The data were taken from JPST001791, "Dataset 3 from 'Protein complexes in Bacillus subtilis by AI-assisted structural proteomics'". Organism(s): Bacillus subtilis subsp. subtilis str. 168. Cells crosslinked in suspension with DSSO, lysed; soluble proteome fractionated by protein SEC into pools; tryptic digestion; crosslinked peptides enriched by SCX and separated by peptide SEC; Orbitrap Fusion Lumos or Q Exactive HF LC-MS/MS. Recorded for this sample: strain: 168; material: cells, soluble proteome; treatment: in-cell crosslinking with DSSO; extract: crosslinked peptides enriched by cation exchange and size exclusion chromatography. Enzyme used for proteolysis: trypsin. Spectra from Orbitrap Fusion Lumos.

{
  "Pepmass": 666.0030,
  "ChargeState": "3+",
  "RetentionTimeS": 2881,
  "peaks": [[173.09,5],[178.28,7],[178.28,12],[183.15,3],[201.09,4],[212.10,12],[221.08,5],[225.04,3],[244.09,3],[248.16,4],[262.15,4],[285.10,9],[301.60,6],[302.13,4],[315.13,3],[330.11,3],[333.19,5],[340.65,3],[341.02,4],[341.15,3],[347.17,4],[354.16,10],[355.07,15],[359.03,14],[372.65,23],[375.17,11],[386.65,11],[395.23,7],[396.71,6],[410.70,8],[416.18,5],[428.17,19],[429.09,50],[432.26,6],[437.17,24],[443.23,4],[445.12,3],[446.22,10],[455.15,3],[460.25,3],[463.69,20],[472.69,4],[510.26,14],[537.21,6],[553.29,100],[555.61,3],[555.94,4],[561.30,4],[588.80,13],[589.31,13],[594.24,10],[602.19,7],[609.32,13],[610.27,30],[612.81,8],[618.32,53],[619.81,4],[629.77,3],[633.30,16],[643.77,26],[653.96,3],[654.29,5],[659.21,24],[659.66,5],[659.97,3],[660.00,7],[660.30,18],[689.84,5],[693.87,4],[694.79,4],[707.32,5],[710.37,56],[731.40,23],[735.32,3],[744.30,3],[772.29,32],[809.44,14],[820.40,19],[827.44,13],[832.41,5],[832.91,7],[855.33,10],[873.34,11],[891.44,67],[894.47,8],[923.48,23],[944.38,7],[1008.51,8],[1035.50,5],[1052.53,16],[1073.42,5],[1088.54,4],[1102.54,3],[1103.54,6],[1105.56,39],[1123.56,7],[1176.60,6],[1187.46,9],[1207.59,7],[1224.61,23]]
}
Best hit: HM[Oxidation]PVEPIAPNYIGEVASR, secure, 99%
Elemental formula: C88H138N24O27S; Monoisotopic mass: 1994.9884 Da; Matched intensity: 43%; Backbone bonds with an ion: 13 of 17; Protein: GTP 3',8-cyclase (moaA, P39757); Taxon: Bacillus subtilis; Observed mass: 1994.987 Da; Residues the ladder does not order: H1-M2, P3-E5, S17-R18
Peak assignments: y2 (262.15) | b2 (285.10) | y3 (333.19) | b6^2+ (354.16) | int(PNY) (375.17) | b7^2+ (410.70) | y4 (432.26) | b8^2+ (446.22) | y10^2+ (553.29) | y5 (561.30) | y11^2+ (588.80) | y11^2+ isotope (589.31) | b5 (610.27) | y6 (618.32) | b11^2+ (633.30) | prec-H2O^3+ (660.00) | b12^2+ (689.84) | y13^2+ (693.87) | b6 (707.32) | y7 (731.40) | b7 (820.40) | b8-CH4SO (827.44) | b15^2+ (832.41) | b15^2+ isotope (832.91) | b8 (891.44) | y8 (894.47) | y9 (1008.51) | y10-NH3 (1088.54) | b10 (1102.54) | y10 (1105.56) | y11 (1176.60)